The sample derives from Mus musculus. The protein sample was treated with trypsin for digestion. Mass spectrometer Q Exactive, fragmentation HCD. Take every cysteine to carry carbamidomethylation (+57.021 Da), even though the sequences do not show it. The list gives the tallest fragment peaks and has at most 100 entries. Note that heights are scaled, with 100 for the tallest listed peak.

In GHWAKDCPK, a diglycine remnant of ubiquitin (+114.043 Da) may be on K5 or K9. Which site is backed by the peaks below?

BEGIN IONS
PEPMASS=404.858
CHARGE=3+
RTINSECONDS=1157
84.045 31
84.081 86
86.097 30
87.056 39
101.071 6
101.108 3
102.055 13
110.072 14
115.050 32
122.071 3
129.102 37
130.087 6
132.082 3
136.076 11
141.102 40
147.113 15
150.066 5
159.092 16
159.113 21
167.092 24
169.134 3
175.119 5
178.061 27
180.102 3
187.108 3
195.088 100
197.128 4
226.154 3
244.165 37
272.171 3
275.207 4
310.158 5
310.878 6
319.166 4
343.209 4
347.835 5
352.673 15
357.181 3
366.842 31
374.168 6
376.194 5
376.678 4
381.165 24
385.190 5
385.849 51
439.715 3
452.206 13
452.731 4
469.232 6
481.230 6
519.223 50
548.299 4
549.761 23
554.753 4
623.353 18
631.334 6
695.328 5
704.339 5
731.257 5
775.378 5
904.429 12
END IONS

K5 fits y1 at 147.113, y2 at 244.165 and y4 at 519.223; the alternative, K9, fails to. The peptide is GHWAK(gg)DCPK; the site is K5.

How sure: confident, 99%
Peak assignments:
  84.081 imm(K-NH3)
  101.108 imm(K)
  110.072 imm(H)
  129.102 y1-H2O
  130.087 y1-NH3
  147.113 y1
  159.092 imm(W)
  167.092 a2
  195.088 b2
  226.154 y2-H2O
  244.165 y2
  381.165 b3
  385.849 y8^3
  452.206 b4
  519.223 y4